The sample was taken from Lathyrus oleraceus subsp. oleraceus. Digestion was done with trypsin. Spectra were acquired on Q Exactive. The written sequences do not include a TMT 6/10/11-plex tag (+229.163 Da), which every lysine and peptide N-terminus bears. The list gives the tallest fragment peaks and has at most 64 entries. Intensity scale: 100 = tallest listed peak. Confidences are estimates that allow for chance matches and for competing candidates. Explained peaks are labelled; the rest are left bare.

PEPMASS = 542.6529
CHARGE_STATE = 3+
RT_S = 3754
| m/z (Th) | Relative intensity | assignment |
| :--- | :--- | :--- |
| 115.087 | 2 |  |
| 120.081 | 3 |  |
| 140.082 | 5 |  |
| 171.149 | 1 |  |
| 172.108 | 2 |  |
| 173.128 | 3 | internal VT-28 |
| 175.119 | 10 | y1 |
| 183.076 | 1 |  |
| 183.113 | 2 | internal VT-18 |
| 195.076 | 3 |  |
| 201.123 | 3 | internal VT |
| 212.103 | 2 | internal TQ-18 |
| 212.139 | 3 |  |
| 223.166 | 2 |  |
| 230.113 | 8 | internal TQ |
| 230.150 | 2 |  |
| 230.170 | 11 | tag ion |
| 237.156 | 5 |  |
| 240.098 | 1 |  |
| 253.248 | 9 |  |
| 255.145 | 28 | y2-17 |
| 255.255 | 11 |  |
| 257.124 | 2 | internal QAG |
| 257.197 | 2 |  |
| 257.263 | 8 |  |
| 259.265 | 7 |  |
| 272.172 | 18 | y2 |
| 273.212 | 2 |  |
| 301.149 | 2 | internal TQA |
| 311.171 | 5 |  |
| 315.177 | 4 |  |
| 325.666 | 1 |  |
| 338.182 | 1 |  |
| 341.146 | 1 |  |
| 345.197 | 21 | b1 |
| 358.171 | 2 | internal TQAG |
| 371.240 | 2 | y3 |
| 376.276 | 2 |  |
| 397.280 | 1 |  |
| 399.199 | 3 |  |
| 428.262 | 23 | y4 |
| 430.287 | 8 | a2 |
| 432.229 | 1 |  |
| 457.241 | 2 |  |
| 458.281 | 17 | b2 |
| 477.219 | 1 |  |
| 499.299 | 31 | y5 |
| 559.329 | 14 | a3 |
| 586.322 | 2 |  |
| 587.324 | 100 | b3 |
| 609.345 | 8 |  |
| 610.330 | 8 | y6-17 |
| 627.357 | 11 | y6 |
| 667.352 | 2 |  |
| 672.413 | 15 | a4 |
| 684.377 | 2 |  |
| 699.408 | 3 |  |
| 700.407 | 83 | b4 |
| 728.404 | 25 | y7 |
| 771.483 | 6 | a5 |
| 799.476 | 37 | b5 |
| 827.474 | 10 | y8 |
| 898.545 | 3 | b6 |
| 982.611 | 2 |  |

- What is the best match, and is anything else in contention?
  #1 DIELVVTQAGVPR | very high

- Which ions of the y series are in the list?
  y1, y2, y3, y4, y5, y6, y7 and y8.